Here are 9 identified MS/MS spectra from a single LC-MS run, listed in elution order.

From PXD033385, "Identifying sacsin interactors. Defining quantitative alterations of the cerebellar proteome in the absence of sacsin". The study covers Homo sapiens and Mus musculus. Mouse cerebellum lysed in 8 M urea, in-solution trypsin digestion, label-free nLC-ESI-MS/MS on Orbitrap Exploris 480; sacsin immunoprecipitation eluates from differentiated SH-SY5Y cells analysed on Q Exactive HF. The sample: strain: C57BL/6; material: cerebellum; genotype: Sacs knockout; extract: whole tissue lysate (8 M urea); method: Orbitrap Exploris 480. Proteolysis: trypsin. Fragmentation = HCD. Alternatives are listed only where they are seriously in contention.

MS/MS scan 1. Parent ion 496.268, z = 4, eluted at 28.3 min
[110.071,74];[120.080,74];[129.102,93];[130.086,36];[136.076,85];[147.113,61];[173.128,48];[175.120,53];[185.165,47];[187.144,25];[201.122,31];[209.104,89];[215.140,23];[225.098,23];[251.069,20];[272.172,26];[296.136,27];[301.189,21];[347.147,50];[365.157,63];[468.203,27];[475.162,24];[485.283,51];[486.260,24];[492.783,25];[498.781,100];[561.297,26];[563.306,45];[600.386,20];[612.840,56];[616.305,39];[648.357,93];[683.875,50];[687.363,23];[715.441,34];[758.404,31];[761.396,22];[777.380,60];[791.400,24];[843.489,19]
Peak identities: y1 +R at 175.120, y8(2+) at 498.781, y9(2+) +E at 563.306, y10(2+) +V at 612.840, y11(2+) +A at 648.357, y12(2+) +A at 683.875, b4 at 485.283, b6 +MA at 687.363, b7 +A at 758.404
Best hit: IRSQMAAVEPERTPLQR (confidence 90%)
Modifications: none | Elemental formula: C83H144N28O26S | Bonds covered: 7 of 16

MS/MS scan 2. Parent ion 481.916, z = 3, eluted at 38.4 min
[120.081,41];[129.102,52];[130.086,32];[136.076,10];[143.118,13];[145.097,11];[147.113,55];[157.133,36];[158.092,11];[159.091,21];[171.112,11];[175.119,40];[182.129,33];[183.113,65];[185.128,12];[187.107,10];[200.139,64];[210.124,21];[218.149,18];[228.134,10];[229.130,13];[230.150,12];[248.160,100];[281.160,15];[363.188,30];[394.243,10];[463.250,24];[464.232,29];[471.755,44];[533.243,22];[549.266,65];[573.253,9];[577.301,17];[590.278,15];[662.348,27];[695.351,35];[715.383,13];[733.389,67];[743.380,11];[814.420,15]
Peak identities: y1 +K at 147.113, y2 +A at 218.149, y5 +QED at 590.278, b2 +AI at 185.128, y1-H2O at 129.102, y1-NH3 at 130.086, y2-H2O at 200.139, y5-NH3 at 573.253, a2 at 157.133
Best hit: AIEQADLLQEDAK (confidence 90%)
Modifications: none | Elemental formula: C61H102N16O24 | Bonds covered: 4 of 12
Apparently also in the isolation window: QVALWDTK, charge 2, m/z 480.76; its peaks: b2 at 228.134, y2 at 248.160, y3 at 363.188, y4 at 549.266, y5 at 662.348, y6 at 733.389

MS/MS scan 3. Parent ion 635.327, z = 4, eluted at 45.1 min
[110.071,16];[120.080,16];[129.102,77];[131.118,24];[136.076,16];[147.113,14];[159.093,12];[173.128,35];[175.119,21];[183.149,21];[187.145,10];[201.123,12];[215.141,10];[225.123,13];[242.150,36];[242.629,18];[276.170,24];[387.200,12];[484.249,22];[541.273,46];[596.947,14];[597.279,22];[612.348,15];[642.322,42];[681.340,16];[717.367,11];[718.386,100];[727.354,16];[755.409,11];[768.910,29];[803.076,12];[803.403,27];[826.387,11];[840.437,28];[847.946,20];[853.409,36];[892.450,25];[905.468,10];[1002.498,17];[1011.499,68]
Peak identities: y1 +R at 175.119, y3 +PD at 387.200, y4 +P at 484.249, y4(2+) at 242.629, y5 +G at 541.273, y6 +T at 642.322, y7 +I at 755.409, y11(2+) at 612.348, y13(2+) +PD at 718.386, y14(2+) +T at 768.910, y16(2+) +GT at 847.946, y17(2+) +D at 905.468, y19(2+) +PD at 1011.499, y20(3+) +K at 717.367, b2 +IQ at 242.150, b9 at 1002.498, b16(2+) at 892.450, b2-NH3 at 225.123, b13-H2O(2+) at 727.354, internal IT-CO at 187.145, internal IT at 215.141, internal FK at 276.170, immonium F at 120.080
Best hit: IQFKPDDGTTPDRIAQITGPPDR (confidence 99%)
Modifications: none | Elemental formula: C110H176N32O37 | Bonds covered: 14 of 22

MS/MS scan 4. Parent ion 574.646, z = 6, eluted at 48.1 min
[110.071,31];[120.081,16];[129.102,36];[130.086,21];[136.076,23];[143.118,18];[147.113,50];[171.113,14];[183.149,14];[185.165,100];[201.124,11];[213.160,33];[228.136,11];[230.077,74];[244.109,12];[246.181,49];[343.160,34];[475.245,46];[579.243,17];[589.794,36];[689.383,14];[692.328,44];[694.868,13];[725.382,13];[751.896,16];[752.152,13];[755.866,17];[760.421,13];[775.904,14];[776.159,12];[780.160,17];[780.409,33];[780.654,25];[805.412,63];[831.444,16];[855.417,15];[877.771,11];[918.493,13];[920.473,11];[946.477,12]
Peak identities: y1 +K at 147.113, y2 +V at 246.181, y6 at 689.383, y7 +A at 760.421, y9 +DA at 946.477, b2 +LV at 213.160, y1-H2O at 129.102, y1-NH3 at 130.086, a2 at 185.165, internal IND at 343.160, immonium H at 110.071, immonium Y at 136.076
Best hit: LVINDLTYHVRPPKRDLLSHEDAATLNDVK (confidence 90%)
Modifications: none | Elemental formula: C152H248N44O47 | Bonds covered: 6 of 29

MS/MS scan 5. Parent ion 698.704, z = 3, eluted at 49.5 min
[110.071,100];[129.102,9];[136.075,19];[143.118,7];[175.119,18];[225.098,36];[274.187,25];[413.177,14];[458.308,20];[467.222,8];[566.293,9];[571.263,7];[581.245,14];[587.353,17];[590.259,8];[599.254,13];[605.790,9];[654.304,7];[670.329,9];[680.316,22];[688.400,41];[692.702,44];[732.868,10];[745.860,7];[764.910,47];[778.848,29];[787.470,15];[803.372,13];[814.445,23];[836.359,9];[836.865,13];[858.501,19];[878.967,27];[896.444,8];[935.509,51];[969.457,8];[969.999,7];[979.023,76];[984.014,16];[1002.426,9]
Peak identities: y1 +R at 175.119, y2 +V at 274.187, y13(2+) at 764.910, y14(2+) +V at 814.445, y15(2+) +E at 878.967, y16(2+) +I at 935.509, y17(2+) +S at 979.023, b2 +HS at 225.098, b4 +IE at 467.222, b5 +V at 566.293, p-H2O(3+) at 692.702, immonium H at 110.071, immonium Y at 136.075
Best hit: HSIEVPIPRDGEYVVEVR (confidence 90%)
Modifications: none | Elemental formula: C93H148N26O29 | Bonds covered: 7 of 17

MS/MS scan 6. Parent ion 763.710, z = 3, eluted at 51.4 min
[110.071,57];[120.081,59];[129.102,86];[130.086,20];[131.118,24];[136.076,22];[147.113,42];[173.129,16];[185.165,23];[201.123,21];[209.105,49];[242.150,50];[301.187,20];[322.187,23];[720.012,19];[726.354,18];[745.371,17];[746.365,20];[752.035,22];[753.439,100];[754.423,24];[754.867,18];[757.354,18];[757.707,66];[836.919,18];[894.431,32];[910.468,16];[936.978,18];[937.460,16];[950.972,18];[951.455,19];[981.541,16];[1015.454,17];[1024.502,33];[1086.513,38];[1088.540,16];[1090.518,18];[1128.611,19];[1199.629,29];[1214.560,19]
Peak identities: y1 +K at 147.113, y3 +PG at 301.187, y7 at 753.439, y9 +EV at 981.541, y10 +F at 1128.611, y15(2+) at 836.919, y16(2+) +D at 894.431, y17(2+) +L at 950.972, y18(2+) +M[Oxidation] at 1024.502, b2 +IQ at 242.150, y1-H2O at 129.102, y1-NH3 at 130.086, p-H2O(3+) at 757.707, immonium F at 120.081
Best hit: IQM[Oxidation]LDDTQEAFEVPQRAPGK (confidence 99%)
Modifications: oxidation on M3 | Elemental formula: C98H157N27O34S | Bonds covered: 9 of 19

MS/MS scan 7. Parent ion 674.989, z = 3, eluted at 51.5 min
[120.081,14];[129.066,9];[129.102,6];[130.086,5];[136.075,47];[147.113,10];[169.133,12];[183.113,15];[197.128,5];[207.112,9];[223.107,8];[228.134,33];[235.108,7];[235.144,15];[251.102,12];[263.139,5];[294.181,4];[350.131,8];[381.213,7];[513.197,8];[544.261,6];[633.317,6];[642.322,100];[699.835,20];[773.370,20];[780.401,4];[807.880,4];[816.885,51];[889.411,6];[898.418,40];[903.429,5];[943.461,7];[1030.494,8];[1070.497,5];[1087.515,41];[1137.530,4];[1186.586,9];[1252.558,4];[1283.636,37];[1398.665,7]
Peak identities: y1 +K at 147.113, y2 +F at 294.181, y3 +S at 381.213, y6 +QRD at 780.401, y7 +Y at 943.461, y8 +S at 1030.494, y9 +G at 1087.515, y9(2+) at 544.261, y10 +V at 1186.586, y11 +P at 1283.636, y11(2+) at 642.322, y12 +D at 1398.665, y12(2+) at 699.835, y13(2+) +F at 773.370, y14(2+) +S at 816.885, y15(2+) +Y at 898.418, b2 +GA at 129.066, b3 +V at 228.134, y1-H2O at 129.102, y1-NH3 at 130.086, y9-NH3 at 1070.497, y11-H2O(2+) at 633.317, y14-H2O(2+) at 807.880, y15-H2O(2+) at 889.411, internal PV-CO at 169.133, internal PV at 197.128, internal SF-CO at 207.112, internal YS-CO at 223.107, internal SF at 235.108, internal VY-CO at 235.144, internal YS at 251.102, internal VY at 263.139, internal SFD at 350.131, internal YSFD at 513.197, immonium F at 120.081, immonium Y at 136.075
Best hit: GAVYSFDPVGSYQRDSFK (confidence 99%)
Modifications: none | Elemental formula: C92H131N23O29 | Bonds covered: 14 of 17

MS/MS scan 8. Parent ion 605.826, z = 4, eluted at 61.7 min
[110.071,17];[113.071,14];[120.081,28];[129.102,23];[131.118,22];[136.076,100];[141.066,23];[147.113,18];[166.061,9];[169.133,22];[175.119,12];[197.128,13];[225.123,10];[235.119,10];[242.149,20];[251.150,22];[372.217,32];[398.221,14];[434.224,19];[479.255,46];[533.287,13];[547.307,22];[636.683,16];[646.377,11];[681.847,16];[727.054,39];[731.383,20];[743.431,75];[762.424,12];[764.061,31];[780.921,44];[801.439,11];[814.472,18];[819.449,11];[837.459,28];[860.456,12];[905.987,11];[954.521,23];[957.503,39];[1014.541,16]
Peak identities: y1 +R at 175.119, y4 +MLN at 533.287, y12(2+) at 681.847, y13(2+) +V at 731.383, y14(2+) +V at 780.921, y15(2+) +I at 837.459, y16(2+) +H at 905.987, y17(2+) +P at 954.521, y17(3+) at 636.683, y20(3+) +AEA at 727.054, b2 +LQ at 242.149, b8 at 860.456, b2-NH3 at 225.123, immonium H at 110.071, immonium F at 120.081
Best hit: LQAEAPHIVVGTPGRVFDMLNR (confidence 90%)
Modifications: none | Elemental formula: C107H174N32O30S | Bonds covered: 9 of 21

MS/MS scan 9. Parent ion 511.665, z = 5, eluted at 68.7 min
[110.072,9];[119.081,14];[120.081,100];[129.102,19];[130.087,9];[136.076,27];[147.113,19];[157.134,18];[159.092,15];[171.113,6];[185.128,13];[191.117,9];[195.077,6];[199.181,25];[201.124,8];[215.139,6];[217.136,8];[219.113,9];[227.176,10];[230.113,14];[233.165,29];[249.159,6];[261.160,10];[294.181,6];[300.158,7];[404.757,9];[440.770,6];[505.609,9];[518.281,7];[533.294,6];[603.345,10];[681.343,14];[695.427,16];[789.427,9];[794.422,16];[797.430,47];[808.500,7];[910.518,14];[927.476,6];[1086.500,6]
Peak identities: y1 +K at 147.113, y6 at 695.427, y7 +L at 808.500, y7(2+) at 404.757, b2 +LA at 185.128, b3 +D at 300.158, b9 at 927.476, y1-H2O at 129.102, y1-NH3 at 130.087, a2 at 157.134, immonium H at 110.072, immonium F at 120.081
Best hit: LADVDKDGLLDDEEFALANHLIK (confidence 90%)
Modifications: none | Elemental formula: C113H180N28O39 | Bonds covered: 6 of 22